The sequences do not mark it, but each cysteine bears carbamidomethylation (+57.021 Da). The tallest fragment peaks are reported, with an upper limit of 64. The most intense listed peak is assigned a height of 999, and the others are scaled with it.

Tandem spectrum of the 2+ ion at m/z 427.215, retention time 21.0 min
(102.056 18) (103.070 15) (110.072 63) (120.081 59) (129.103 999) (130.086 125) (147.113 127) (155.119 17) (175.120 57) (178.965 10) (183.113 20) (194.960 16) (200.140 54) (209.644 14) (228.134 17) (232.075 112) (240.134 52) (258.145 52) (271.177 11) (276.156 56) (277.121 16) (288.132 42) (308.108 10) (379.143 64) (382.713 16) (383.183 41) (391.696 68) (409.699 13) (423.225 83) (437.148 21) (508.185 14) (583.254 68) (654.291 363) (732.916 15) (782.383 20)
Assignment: AKACFEK, 99%
Formula: C37H60N10O11S | Theoretical neutral mass: 852.4164 Da | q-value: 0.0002 | Order taken from the database: none
Peak identities: 129.103 y1-H2O; 654.291 y5; 147.113 y1; 130.086 y1-NH3; 232.075 int AC; 423.225 y3; 391.696 y6 2+; 583.254 y4; 379.143 int ACF; 120.081 immonium F; 276.156 y2; 200.140 b2; 258.145 y2-H2O; 383.183 y6-NH3 2+; 437.148 int CFE; 782.383 y6; 183.113 b2-NH3; 102.056 immonium E; 277.121 int FE; 508.185 int ACFE; 271.177 b3; 308.108 int CF

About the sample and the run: Taxon: Homo sapiens. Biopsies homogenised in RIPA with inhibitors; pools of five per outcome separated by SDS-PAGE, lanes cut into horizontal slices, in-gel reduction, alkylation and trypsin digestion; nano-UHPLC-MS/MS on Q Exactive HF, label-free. Sample details: run type: fraction series; material: kidney cortex biopsy, pooled; fraction: gel slice 13. The proteins underwent trypsin digestion. Measured on Q Exactive HF.